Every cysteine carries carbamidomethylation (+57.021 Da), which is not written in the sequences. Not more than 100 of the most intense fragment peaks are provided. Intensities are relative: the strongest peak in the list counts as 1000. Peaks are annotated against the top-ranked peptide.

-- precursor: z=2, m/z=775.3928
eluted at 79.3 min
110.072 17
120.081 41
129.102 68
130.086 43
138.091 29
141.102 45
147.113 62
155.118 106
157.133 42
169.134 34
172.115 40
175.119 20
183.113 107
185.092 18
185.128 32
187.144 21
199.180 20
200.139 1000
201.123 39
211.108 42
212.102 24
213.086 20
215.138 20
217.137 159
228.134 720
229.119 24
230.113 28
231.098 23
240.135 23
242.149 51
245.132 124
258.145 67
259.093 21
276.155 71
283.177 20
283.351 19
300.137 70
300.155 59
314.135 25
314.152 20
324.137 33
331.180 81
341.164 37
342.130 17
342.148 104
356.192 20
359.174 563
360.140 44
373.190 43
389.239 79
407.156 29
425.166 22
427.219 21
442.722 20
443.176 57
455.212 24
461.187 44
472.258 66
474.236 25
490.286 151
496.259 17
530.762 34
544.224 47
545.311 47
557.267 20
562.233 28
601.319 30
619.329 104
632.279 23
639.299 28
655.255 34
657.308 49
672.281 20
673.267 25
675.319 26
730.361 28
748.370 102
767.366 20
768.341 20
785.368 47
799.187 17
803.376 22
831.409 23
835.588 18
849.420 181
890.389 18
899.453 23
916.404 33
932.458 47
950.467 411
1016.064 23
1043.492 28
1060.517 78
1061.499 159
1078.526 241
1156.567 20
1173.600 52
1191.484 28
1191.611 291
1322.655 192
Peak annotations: y_1 +K at 147.113 | y_2 +E at 276.155 | y_3 +I at 389.239 | y_4 +T at 490.286 | y_5 +E at 619.329 | y_6 +E at 748.370 | y_7 +T at 849.420 | y_8 +T at 950.467 | y_9 +Q at 1078.526 | y_10 +L at 1191.611 | y_11 +M at 1322.655 | b_2 +NL at 228.134 | b_3 +M at 359.174 | b_4 +L at 472.258 | y_1-H2O at 129.102 | y_1-NH3 at 130.086 | y_2-H2O at 258.145 | y_5-H2O at 601.319 | y_6-H2O at 730.361 | y_7-H2O at 831.409 | y_8-H2O at 932.458 | y_9-NH3 at 1061.499 | y_9-H2O++ at 530.762 | y_10-H2O at 1173.600 | b_2-NH3 at 211.108 | b_3-H2O at 341.164 | b_3-NH3 at 342.148 | a_2 at 200.139 | a_3 at 331.180 | int TI-CO at 187.144 | int QT-H2O at 212.102 | int TE-H2O at 213.086 | int TI at 215.138 | int LM-CO at 217.137 | int QT at 230.113 | int TE at 231.098 | int LQ at 242.149 | int LM at 245.132 | int EE at 259.093 | int TEE-H2O at 342.130 | int TEE at 360.140 | int MLQ at 373.190 | int TTEE at 461.187 | int MLQT at 474.236
What it could be:
- NLMLQTTEETIEK - 0.99
Chemical formula: C65H112N16O25S
Theoretical neutral mass: 1548.7705 Da
Share of listed intensity explained: 76%
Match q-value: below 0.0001
Organism: Dicentrarchus labrax
Measured neutral mass: 1548.771 Da

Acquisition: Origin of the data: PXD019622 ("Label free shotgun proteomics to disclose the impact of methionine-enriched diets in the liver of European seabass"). Biological source: Dicentrarchus labrax. Conditions of this sample: material: liver; time: 85 days of feeding. Enzymatic digestion was performed using trypsin. What were the spectra measured on? Q Exactive.